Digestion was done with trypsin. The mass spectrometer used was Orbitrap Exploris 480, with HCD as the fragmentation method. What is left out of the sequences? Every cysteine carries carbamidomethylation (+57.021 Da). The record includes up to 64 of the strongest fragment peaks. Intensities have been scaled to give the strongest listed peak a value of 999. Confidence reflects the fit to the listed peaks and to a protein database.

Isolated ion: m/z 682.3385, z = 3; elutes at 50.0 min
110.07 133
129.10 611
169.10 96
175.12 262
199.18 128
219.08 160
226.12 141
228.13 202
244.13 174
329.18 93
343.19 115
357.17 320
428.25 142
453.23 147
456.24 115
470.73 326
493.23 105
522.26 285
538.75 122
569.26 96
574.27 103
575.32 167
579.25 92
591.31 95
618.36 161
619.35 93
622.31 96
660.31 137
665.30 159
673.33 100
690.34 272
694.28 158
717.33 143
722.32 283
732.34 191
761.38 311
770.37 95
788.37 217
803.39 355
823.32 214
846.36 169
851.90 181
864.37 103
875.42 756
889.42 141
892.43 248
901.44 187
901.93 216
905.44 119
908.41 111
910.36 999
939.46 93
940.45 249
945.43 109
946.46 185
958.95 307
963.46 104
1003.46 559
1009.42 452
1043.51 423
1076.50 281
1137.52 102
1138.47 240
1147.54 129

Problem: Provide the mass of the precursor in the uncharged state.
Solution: Result 2043.994 Da; calc: (m/z − 1.00728) × 3.

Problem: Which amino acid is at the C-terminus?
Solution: Arginine, written R.

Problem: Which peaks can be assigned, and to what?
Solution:
y(1)	175.12
y(6)	732.34
y(7)	803.39
y(8)	940.45
y(8)²⁺	470.73
y(10)²⁺	591.31
y(13)²⁺	770.37
y(14)²⁺	851.90
y(15)²⁺	901.44
y(16)²⁺	958.95
b(2)	244.13
b(3)	343.19
b(7)	864.37
y(13)-H2O²⁺	761.38
y(15)-H2O²⁺	892.43
b(2)-H2O	226.12
b(7)-H2O	846.36
imm(H)	110.07

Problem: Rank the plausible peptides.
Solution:
#1 KDVYNEDKLHADEEALR (prob. 99%)
Likely co-fragmented peptide: NREIM(ox)GATNPANADEGTIR, charge 3, m/z 682.66; its peaks: y(5) 575.32, b(5) 660.31, y(6) 690.34, b(6) 717.33, b(7) 788.37, y(8) 875.42, b(9) 1003.46, y(10) 1043.51